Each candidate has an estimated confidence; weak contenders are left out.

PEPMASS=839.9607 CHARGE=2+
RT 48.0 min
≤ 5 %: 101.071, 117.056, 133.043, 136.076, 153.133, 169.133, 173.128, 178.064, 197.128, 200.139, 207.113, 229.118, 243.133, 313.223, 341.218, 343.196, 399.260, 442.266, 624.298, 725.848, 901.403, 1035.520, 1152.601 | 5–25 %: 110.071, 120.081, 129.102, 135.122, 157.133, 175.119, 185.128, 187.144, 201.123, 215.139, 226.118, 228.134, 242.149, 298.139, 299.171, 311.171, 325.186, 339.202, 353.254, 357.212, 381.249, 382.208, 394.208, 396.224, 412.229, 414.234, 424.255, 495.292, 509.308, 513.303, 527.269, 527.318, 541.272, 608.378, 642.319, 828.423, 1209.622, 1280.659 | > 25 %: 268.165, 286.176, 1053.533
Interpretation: AITIAGVPQSVTEC(cam)VK(+6) - 0.99
Formula: C66[13C]6H125N19O24S
Calculated mass: 1677.9067 Da
Precursor error: +0.1 ppm
Explained intensity: 70%
Backbone bonds with an ion: 11 of 15
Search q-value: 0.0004
Protein match: Poly(rC)-binding protein 1 (Pcbp1, P60335)
Location: 145-160
Protein's organism: Mus musculus
Precursor neutral mass: 1677.907 Da
Peak assignments:
m/z 1053.53: y9
m/z 286.18: b3
m/z 268.17: b3-H2O
m/z 1209.62: y11
m/z 185.13: b2
m/z 642.32: y5
m/z 1280.66: y12
m/z 157.13: a2
m/z 381.25: b4-H2O
m/z 187.14: int. IT-CO
m/z 215.14: int. IT
m/z 828.42: y7
m/z 527.27: y9^2+
m/z 226.12: int. PQ
m/z 382.21: int. GVPQ
m/z 541.27: y4
m/z 509.31: b6-H2O
m/z 412.23: y3
m/z 242.15: int. IAG
m/z 228.13: int. AGV
m/z 135.12: y1-H2O
m/z 608.38: b7-H2O
m/z 325.19: int. VPQ
m/z 201.12: int. VT
m/z 527.32: b6
m/z 1152.60: y10
m/z 153.13: y1
m/z 399.26: b4
m/z 197.13: int. VP
m/z 343.20: int. TIAG
m/z 341.22: int. IAGV
m/z 133.04: imm(C(cam))
m/z 1035.52: y9-H2O
m/z 169.13: int. VP-CO
m/z 173.13: int. VT-CO
m/z 101.07: imm(Q)

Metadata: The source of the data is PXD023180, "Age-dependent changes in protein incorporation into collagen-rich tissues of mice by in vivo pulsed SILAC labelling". Sample from Mus musculus. Sample details: treatment: pulsed SILAC heavy lysine diet. The digest was prepared with trypsin. Spectra were acquired by HCD fragmentation.